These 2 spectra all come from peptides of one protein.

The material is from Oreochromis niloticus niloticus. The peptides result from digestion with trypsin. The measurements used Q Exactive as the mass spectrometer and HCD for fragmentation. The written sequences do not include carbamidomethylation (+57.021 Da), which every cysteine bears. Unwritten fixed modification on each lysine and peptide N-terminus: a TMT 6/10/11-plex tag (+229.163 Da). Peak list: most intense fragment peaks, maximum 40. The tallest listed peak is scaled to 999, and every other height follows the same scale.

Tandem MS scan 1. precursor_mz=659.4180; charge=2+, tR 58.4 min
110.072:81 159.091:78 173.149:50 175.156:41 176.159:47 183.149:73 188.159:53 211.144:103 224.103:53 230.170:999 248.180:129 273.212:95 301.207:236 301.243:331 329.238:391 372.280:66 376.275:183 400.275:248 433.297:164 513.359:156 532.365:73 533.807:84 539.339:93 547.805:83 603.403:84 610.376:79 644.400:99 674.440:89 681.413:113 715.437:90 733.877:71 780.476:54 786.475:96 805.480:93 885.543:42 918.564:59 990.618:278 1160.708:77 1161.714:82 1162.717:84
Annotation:
376.275,y(1) +K
433.297,y(2) +G
532.365,y(3) +V
603.403,y(4) +A
674.440,y(5) +A
805.480,y(6) +M
918.564,y(7) +I
301.207,b(1) +A
400.275,b(2) +V
513.359,b(3) +I
644.400,b(4) +M
715.437,b(5) +A
786.475,b(6) +A
885.543,b(7) +V
273.212,a(1)
372.280,a(2)
230.170,whole tag
Likeliest peptide: AVIMAAVGK
Confidence: almost certain, 99%
Alternative assignments: none

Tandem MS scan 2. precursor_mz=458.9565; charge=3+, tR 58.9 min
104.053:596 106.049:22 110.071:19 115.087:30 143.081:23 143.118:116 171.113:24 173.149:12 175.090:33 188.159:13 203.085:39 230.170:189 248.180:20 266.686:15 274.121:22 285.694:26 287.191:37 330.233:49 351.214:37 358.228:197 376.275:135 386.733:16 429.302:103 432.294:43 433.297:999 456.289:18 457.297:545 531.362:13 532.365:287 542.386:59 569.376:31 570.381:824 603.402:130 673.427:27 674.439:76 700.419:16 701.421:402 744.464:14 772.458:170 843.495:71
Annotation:
376.275,y(1) +K
433.297,y(2) +G
532.365,y(3) +V
266.686,y(3)^2
603.402,y(4) +A
674.439,y(5) +A
287.191,b(1) +G
358.228,b(2) +A
457.297,b(3) +V
570.381,b(4) +I
701.421,b(5) +M
772.458,b(6) +A
843.495,b(7) +A
330.233,a(2)
429.302,a(3)
542.386,a(4)
673.427,a(5)
744.464,a(6)
115.087,int AA-28
143.081,int AA
143.118,int AV-28
171.113,int AV
175.090,int MA-28
203.085,int MA
274.121,int MAA
104.053,imm M
230.170,whole tag
Likeliest peptide: GAVIMAAVGK
Confidence: almost certain, 99%
Alternative assignments: none

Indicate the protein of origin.
Hemoglobin subunit alpha-B (LOC109201896, A0A669CKH1).

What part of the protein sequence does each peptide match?
GAVIMAAVGK (61-70), AVIMAAVGK (62-70).

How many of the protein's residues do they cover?
The peptides include 10 of the 143 residues of the protein (7%).